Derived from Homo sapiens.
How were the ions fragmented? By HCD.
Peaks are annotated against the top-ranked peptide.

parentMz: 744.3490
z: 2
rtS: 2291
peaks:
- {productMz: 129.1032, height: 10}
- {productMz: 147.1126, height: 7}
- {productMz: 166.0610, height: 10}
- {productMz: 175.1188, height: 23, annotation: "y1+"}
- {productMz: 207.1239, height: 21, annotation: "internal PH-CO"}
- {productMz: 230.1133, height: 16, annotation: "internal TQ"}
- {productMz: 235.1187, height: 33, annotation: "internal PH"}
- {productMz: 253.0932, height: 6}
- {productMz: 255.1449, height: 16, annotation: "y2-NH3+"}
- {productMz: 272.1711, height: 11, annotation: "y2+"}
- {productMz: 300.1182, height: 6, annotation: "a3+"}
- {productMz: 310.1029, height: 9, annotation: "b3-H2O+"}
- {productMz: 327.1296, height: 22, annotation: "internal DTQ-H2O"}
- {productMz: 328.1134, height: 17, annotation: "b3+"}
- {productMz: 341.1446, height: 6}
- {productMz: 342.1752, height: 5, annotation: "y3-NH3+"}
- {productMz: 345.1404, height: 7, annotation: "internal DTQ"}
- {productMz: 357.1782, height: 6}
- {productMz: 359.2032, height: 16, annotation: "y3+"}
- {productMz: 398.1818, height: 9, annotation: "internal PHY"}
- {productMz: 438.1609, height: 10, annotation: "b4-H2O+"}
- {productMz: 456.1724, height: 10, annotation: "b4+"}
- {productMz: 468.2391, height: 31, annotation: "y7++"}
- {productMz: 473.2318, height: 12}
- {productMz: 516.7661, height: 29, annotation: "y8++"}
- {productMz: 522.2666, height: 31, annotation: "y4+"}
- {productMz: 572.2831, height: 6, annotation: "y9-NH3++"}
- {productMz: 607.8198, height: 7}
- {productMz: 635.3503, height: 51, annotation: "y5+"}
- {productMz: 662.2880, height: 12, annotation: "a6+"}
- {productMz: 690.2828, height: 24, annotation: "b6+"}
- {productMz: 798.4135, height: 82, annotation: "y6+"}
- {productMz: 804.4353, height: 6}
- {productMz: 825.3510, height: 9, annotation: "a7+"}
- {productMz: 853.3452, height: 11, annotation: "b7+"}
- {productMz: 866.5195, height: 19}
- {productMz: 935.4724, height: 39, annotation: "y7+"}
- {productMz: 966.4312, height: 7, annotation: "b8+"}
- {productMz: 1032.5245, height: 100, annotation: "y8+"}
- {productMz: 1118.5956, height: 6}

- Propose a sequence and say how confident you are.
  [Gln->pyro-Glu]-QDTQPHYIYSPR
Certainty: 99%
Close rivals: none close

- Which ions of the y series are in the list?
  y1, y2, y3, y4, y5, y6, y7 and y8.

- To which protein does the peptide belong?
  Cytoplasmic dynein 1 heavy chain 1 (DYNC1H1, Q14204), residues 2786 to 2797.

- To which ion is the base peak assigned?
  The peak at m/z 1032.5245 is y8+: the last 8 residues (PHYIYSPR), charge 1+.